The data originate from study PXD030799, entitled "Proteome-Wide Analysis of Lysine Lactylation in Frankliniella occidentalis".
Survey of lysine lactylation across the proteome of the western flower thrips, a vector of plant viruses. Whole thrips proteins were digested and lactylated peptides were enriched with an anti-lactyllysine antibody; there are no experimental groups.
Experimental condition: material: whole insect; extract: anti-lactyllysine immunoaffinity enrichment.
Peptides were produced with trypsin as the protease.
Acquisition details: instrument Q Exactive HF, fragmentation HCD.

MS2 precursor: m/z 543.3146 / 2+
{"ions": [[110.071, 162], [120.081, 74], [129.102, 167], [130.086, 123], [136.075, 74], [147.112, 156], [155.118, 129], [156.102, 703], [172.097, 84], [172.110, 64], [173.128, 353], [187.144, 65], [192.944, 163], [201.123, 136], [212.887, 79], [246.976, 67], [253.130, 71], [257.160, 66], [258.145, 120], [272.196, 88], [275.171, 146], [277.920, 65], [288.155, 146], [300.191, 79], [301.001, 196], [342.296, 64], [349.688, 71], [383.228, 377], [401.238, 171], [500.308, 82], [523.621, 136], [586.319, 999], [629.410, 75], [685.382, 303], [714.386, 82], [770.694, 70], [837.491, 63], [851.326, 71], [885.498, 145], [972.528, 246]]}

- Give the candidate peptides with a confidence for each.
  - ISK[+72.0211]VPVDQK	highly likely

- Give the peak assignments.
  586.319 (y5) | 383.228 (b3-H2O) | 173.128 (a2) | 685.382 (y6) | 972.528 (y8) | 401.238 (b3) | 129.102 (y1-H2O) | 147.112 (y1) | 288.155 (internal SK[+72.0211]) | 275.171 (y2) | 885.498 (y7) | 201.123 (b2) | 130.086 (y1-NH3) | 258.145 (y2-NH3) | 272.196 (internal K[+72.0211]V-CO) | 500.308 (b4) | 300.191 (internal K[+72.0211]V) | 257.160 (y2-H2O)